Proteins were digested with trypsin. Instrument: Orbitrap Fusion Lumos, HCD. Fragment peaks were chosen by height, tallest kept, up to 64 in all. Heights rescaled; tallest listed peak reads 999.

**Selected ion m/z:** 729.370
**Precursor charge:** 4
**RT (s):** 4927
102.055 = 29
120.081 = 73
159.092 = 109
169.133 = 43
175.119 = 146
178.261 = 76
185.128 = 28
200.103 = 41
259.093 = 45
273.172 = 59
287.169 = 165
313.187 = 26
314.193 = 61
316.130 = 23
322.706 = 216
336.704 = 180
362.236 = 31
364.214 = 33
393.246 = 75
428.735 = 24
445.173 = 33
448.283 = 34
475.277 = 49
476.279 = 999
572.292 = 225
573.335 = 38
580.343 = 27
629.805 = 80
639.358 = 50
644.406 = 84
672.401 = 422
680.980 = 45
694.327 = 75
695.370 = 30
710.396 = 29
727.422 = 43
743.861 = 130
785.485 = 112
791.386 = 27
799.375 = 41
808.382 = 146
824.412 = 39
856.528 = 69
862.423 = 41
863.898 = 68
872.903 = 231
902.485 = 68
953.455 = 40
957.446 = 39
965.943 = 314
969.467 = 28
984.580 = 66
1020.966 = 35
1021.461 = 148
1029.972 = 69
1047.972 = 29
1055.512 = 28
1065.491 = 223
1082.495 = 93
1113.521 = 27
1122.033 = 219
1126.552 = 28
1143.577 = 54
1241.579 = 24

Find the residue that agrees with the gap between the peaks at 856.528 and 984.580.
Taking the difference yields 128.052, in agreement with glutamine (Q), residue mass 128.059.

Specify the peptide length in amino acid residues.
23 residues.

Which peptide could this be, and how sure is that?
(tmtpro)-GNPVIAQWEEVEDASEEAPLRDR
How sure: 0.99

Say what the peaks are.
mz,ion
175.119,y1+
727.422,y6+
364.214,y6++
428.735,y7++
1143.577,y10+
572.292,y10++
629.805,y11++
694.327,y12++
743.861,y13++
808.382,y14++
872.903,y15++
965.943,y16++
1029.972,y17++
1065.491,y18++
1122.033,y19++
362.236,b1+
476.279,b2+
573.335,b3+
672.401,b4+
785.485,b5+
856.528,b6+
984.580,b7+
639.358,y5-NH3+
710.396,y6-NH3+
1055.512,y9-NH3+
1126.552,y10-NH3+
1241.579,y11-NH3+
799.375,y14-H2O++
863.898,y15-H2O++
1020.966,y17-H2O++
1021.461,y17-NH3++
1113.521,y19-NH3++
448.283,a2+
644.406,a4+
185.128,int. IA
200.103,int. AQ
259.093,int. EE
313.187,int. IAQ
316.130,int. WE
445.173,int. WEE
102.055,imm E
159.092,imm W